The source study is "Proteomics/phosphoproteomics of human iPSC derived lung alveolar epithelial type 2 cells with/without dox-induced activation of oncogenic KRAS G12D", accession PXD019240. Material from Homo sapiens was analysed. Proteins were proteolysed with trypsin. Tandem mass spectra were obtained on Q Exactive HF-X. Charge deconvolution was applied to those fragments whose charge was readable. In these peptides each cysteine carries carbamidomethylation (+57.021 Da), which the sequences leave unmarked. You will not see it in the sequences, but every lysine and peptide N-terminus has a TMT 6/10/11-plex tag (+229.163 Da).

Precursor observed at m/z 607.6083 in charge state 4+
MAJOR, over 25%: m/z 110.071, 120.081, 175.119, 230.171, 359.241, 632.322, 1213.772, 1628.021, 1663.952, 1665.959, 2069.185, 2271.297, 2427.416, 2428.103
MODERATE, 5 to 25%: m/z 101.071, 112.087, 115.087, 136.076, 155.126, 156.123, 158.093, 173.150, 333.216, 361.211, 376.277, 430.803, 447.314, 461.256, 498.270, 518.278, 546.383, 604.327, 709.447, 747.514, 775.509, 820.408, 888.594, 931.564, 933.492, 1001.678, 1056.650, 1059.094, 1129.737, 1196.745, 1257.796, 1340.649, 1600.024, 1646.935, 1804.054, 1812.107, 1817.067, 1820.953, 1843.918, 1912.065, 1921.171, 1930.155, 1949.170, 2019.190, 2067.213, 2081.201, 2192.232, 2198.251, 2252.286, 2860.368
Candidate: MHLAGKTEQAKADLAR (fairly high, 90%)
Elemental formula: C97[13C]12H186N27[15N]3O29S
Mass error: +0.2 ppm
Bonds covered: 5 of 15
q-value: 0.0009
Order taken from the database: A4-D13, L14-A15
What each peak is:
2427.416 → p
230.171 → whole tag
175.119 → y1
2069.185 → b13
110.071 → imm H
359.241 → y3
498.270 → b2
1817.067 → y13
2067.213 → y15
158.093 → y1-NH3
1930.155 → y14
361.211 → b1
112.087 → imm R-NH3
101.071 → imm Q
333.216 → a1